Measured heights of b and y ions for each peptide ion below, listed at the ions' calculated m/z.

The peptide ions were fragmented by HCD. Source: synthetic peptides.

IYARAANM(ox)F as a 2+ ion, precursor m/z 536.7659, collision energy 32
- 166.086 <24> (y1)
- 277.155 <19> (b2)
- 313.122 <12> (y2)
- 323.687 <2> (b6²⁺)
- 380.709 <15> (b7²⁺)
- 427.165 <3> (y3)
- 454.226 <9> (b8²⁺)
- 504.293 <13> (b4)
- 575.330 <6> (b5)
- 646.367 <23> (b6)
- 725.340 <8> (y6)
- 760.410 <100> (b7)
- 796.377 <69> (y7)
- 907.445 <17> (b8)
- 959.440 <45> (y8)

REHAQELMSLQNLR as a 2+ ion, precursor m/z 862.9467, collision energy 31
- 175.119 <100> (y1)
- 286.151 <39> (b2)
- 288.203 <24> (y2)
- 402.246 <8> (y3)
- 423.210 <13> (b3)
- 432.720 <16> (b7²⁺)
- 494.247 <11> (b4)
- 498.240 <11> (b8²⁺)
- 530.305 <11> (y4)
- 541.756 <16> (b9²⁺)
- 622.306 <13> (b5)
- 643.389 <8> (y5)
- 662.327 <21> (b11²⁺)
- 719.349 <24> (b12²⁺)
- 720.375 <26> (y12²⁺)
- 730.421 <21> (y6)
- 751.348 <50> (b6)
- 775.891 <18> (b13²⁺)
- 784.896 <11> (y13²⁺)
- 861.461 <18> (y7)
- 974.545 <47> (y8)
- 995.473 <37> (b8)
- 1082.505 <18> (b9)
- 1103.588 <13> (y9)
- 1195.589 <18> (b10)
- 1231.646 <24> (y10)
- 1323.647 <18> (b11)
- 1437.690 <16> (b12)
- 1439.742 <47> (y12)
- 1550.774 <24> (b13)
- 1568.785 <29> (y13)

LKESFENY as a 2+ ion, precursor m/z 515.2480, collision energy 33
- 182.081 <100> (y1)
- 242.186 <24> (b2)
- 296.124 <28> (y2)
- 371.229 <21> (b3)
- 458.261 <8> (b4)
- 605.329 <21> (b5)
- 734.372 <27> (b6)
- 848.415 <27> (b7)
- 916.405 <16> (y7)

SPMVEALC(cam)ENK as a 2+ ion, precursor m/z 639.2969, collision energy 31
- 147.113 <7> (y1)
- 185.092 <53> (b2)
- 261.156 <27> (y2)
- 316.133 <34> (b3)
- 390.198 <13> (y3)
- 415.201 <18> (b4)
- 481.734 <1> (y8²⁺)
- 544.244 <10> (b5)
- 550.229 <33> (y4)
- 595.781 <34> (y10²⁺)
- 615.281 <11> (b6)
- 663.313 <25> (y5)
- 728.365 <4> (b7)
- 734.350 <42> (y6)
- 863.393 <100> (y7)
- 962.461 <70> (y8)
- 1093.502 <48> (y9)
- 1190.554 <2> (y10)

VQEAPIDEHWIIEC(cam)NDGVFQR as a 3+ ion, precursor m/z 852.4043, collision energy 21
- 175.119 <3> (y1)
- 228.134 <80> (b2)
- 303.178 <2> (y2)
- 357.177 <30> (b3)
- 428.214 <29> (b4)
- 450.246 <9> (y3)
- 498.222 <3> (y8²⁺)
- 562.743 <2> (y9²⁺)
- 603.283 <3> (b10²⁺)
- 606.336 <9> (y5)
- 619.285 <3> (y10²⁺)
- 638.351 <1> (b6)
- 659.825 <5> (b11²⁺)
- 716.367 <8> (b12²⁺)
- 721.363 <3> (y6)
- 753.378 <1> (b7)
- 780.888 <4> (b13²⁺)
- 835.406 <6> (y7)
- 837.396 <3> (y13²⁺)
- 860.904 <1> (b14²⁺)
- 901.918 <5> (y14²⁺)
- 917.925 <1> (b15²⁺)
- 959.431 <3> (y15²⁺)
- 975.439 <2> (b16²⁺)
- 995.436 <9> (y8)
- 1053.484 <3> (b18²⁺)
- 1064.500 <85> (y17²⁺)
- 1100.018 <38> (y18²⁺)
- 1124.479 <9> (y9)
- 1164.539 <100> (y19²⁺)
- 1191.047 <1> (b20²⁺)
- 1228.569 <1> (y20²⁺)
- 1237.563 <10> (y10)
- 1318.643 <2> (b11)
- 1431.727 <1> (b12)
- 1560.769 <2> (b13)

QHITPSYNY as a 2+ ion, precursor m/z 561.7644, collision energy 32
- 182.081 <100> (y1)
- 266.125 <64> (b2)
- 289.158 <3> (b5²⁺)
- 296.124 <51> (y2)
- 332.674 <4> (b6²⁺)
- 379.209 <92> (b3)
- 414.206 <3> (b7²⁺)
- 459.187 <4> (y3)
- 480.257 <86> (b4)
- 546.219 <3> (y4)
- 577.309 <3> (b5)
- 643.272 <15> (y5)
- 664.341 <65> (b6)
- 744.320 <1> (y6)
- 827.405 <44> (b7)
- 941.448 <20> (b8)

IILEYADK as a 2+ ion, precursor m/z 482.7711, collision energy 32
- 147.113 <6> (y1)
- 227.175 <30> (b2)
- 262.140 <19> (y2)
- 333.177 <20> (y3)
- 340.259 <1> (b3)
- 496.240 <35> (y4)
- 625.283 <19> (y5)
- 738.367 <100> (y6)
- 851.451 <20> (y7)

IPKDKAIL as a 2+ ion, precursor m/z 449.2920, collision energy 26
- 132.102 <4> (y1)
- 211.144 <4> (b2)
- 245.186 <2> (y2)
- 327.203 <11> (b6²⁺)
- 344.224 <6> (y6²⁺)
- 383.745 <15> (b7²⁺)
- 392.750 <100> (y7²⁺)
- 559.345 <4> (y5)
- 653.398 <15> (b6)
- 687.440 <11> (y6)
- 766.482 <5> (b7)
- 784.493 <19> (y7)